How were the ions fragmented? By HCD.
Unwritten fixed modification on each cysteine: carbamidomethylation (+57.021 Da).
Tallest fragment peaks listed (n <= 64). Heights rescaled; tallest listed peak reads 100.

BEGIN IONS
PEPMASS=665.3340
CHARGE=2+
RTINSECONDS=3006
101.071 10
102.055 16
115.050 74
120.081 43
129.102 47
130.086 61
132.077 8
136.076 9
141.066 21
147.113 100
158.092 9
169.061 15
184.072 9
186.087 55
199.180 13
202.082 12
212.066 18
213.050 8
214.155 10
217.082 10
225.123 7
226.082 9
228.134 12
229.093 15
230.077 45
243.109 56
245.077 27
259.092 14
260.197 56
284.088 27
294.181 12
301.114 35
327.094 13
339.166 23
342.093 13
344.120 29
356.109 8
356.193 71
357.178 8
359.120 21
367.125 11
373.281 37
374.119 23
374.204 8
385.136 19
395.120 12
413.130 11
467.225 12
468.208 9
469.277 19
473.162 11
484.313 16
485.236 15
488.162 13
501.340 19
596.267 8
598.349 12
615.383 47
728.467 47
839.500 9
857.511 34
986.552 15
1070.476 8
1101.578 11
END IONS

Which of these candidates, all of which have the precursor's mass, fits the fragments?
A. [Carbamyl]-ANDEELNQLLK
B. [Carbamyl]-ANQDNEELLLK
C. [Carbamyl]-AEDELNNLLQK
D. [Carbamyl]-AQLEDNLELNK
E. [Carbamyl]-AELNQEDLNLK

Which one? A, [Carbamyl]-ANDEELNQLLK.

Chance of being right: 99%
Explained peaks:
y1: 147.113
b1: 115.050
LNQ internal: 356.193
y1-NH3: 130.086
y2: 260.197
NQ internal: 243.109
y6: 728.467
y1-H2O: 129.102
y5: 615.383
ND internal: 230.077
y3: 373.281
y7: 857.511
b3: 344.120
DE internal: 245.077
ELN-H2O internal: 339.166
DEE internal: 374.119
NDE internal: 359.120
y4: 501.340
LNQL internal: 469.277
b2-NH3: 212.066
y4-NH3: 484.313
Imm-E: 102.055
b2: 229.093
ELNQ internal: 485.236
y8: 986.552
EE internal: 259.092
b3-NH3: 327.094
NDEE internal: 488.162
ND-CO internal: 202.082
LN internal: 228.134
y9: 1101.578
b4: 473.162
DE-CO internal: 217.082
Imm-Q: 101.071
y7-H2O: 839.500
ELN internal: 357.178
b9: 1070.476
DEE-H2O internal: 356.109